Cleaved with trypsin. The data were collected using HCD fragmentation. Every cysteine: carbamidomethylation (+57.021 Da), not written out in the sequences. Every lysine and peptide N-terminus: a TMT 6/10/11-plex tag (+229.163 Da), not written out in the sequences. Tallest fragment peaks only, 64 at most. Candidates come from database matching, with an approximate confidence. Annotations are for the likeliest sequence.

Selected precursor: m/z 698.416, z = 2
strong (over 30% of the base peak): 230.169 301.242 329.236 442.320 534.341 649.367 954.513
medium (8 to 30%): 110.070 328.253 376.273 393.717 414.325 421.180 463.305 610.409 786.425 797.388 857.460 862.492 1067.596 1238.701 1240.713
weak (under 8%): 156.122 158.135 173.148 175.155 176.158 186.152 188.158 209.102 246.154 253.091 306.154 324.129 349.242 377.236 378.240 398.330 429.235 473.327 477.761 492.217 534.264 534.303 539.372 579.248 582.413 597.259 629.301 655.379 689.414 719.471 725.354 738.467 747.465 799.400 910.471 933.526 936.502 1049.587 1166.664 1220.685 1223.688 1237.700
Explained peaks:
376.273 → y1+
463.305 → y2+
534.341 → y3+
649.367 → y4+
786.425 → y5+
393.717 → y5++
857.460 → y6+
429.235 → y6++
954.513 → y7+
477.761 → y7++
1067.596 → y8+
534.303 → y8++
329.236 → b1+
442.320 → b2+
539.372 → b3+
610.409 → b4+
747.465 → b5+
862.492 → b6+
933.526 → b7+
936.502 → y7-H2O+
1049.587 → y8-H2O+
301.242 → a1+
414.325 → a2+
582.413 → a4+
719.471 → a5+
689.414 → prec-H2O++
209.102 → internal AH
253.091 → internal HD
306.154 → internal PAH
324.129 → internal AHD
421.180 → internal PAHD
492.217 → internal PAHDA
579.248 → internal PAHDAS
110.070 → imm H
230.169 → intact tag
Top candidate: VLPAHDASK, probability 0.99
Modified residues: only the fixed ones | Share of listed intensity explained: 81% | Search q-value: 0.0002 | Observed mass: 1394.817 Da | Order taken from the database: none